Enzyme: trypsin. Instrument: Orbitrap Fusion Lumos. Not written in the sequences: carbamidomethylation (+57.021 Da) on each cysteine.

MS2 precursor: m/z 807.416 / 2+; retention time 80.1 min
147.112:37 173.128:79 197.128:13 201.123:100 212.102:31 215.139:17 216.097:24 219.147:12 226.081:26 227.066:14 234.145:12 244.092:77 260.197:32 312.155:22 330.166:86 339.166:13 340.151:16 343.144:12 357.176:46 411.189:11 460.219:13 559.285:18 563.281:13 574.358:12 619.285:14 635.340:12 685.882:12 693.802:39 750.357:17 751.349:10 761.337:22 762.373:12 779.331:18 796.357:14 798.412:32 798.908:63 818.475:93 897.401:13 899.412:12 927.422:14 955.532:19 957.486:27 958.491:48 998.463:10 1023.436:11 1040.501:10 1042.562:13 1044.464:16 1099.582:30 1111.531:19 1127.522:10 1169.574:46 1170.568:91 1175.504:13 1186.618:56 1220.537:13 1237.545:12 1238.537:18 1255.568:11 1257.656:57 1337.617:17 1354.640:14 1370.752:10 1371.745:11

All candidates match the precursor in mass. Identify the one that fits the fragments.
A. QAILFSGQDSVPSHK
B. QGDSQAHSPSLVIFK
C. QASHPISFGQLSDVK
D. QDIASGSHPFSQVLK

The answer is D. The b and y ions that match come to 1 for A, 1 for B, 1 for C and 17 for D.

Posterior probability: 0.99
Matched peaks: y_7 (818.48); b_2 (244.09); precursor-NH3^2 (798.91); y_12 (1257.66); y_11 (1186.62); b_3 (357.18); y_1 (147.11); y_2 (260.20); precursor-H2O^2 (798.41); y_10 (1099.58); b_2-H2O (226.08); a_2 (216.10); y_8 (955.53); b_12-NH3 (1238.54); b_8-NH3 (779.33); int(PFSQV) (559.29); b_13-NH3 (1337.62); b_3-NH3 (340.15); b_12-H2O^2 (619.29); b_8 (796.36); b_2-NH3 (227.07); b_13 (1354.64); b_3-H2O (339.17); y_9 (1042.56); int(PFSQ) (460.22); y_5 (574.36); b_12-H2O (1237.55); y_13^2 (685.88); b_12 (1255.57); b_4-NH3 (411.19); y_13 iso1 (1371.75); b_11 (1127.52); y_13 (1370.75)